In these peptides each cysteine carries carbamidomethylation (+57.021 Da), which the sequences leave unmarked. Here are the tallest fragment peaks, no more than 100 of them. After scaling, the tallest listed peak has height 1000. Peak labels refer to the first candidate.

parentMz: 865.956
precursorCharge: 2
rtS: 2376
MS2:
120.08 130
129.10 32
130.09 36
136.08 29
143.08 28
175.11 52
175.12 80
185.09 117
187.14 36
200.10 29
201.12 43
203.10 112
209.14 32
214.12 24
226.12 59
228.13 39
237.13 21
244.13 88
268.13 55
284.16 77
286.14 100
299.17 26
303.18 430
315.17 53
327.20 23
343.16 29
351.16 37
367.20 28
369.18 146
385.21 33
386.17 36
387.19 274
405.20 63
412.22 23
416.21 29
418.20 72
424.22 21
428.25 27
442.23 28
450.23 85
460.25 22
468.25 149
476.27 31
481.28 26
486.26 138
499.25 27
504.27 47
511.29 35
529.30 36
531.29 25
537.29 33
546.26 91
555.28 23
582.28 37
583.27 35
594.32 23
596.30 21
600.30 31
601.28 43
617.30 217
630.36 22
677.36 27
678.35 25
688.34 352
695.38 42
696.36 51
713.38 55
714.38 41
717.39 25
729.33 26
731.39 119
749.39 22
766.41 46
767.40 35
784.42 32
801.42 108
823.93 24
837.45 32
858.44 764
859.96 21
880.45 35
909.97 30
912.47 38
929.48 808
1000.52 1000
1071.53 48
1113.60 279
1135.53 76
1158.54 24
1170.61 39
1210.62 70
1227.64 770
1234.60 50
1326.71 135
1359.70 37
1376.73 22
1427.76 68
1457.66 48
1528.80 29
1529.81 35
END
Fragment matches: {"y1 +R": 175.12, "y2 +Q": 303.18, "y3 +D": 418.20, "y4 +Q": 546.26, "y5 +A": 617.30, "y6 +A": 688.34, "y7 +L": 801.42, "y8 +G": 858.44, "y9 +A": 929.48, "y10 +A": 1000.52, "y11 +L": 1113.60, "y12 +N": 1227.64, "y13 +V": 1326.71, "y14 +T": 1427.76, "y15 +T": 1528.80, "b2 +TT": 203.10, "b4 +TT": 405.20, "b5 +V": 504.27, "b7 +NL": 731.39, "y12-NH3": 1210.62, "b2-H2O": 185.09, "b3-H2O": 286.14, "b4-H2O": 387.19, "b5-H2O": 486.26, "b6-H2O": 600.30, "b6-NH3": 601.28, "b7-H2O": 713.38, "b8-H2O": 784.42, "a2": 175.11, "a5": 476.27, "int. AA": 143.08, "int. AQ": 200.10, "int. TV": 201.12, "int. VN": 214.12, "int. NL": 228.13, "int. NLA": 299.17, "int. TVN": 315.17, "int. VNL": 327.20, "int. AAQD": 386.17, "int. TTVN": 416.21, "int. TVNL": 428.25, "y15 M+1": 1529.81}
Assignment: TTTTVNLAAGLAAQDQR
Probability correct: 99%
Chemical formula: C71H123N23O27; Matched intensity: 74%; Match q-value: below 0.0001; Source protein: ATPase involved in chromosome partitioning (parA2, Q0K5L8); Organism: Cupriavidus necator; Stretches of unproven order: none

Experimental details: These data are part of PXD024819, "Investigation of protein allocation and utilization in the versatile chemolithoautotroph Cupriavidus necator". Species sampled: Cupriavidus necator H16. The sample: strain: H16 (DSM 428); genome: GCA_000009285.2; material: whole cells; setting: chemostat steady state; medium: minimal medium, ammonium limitation (fructose carbon source); dilution rate: 0.20 per hour. Proteins were proteolysed with trypsin. Instrument: Q Exactive HF, HCD.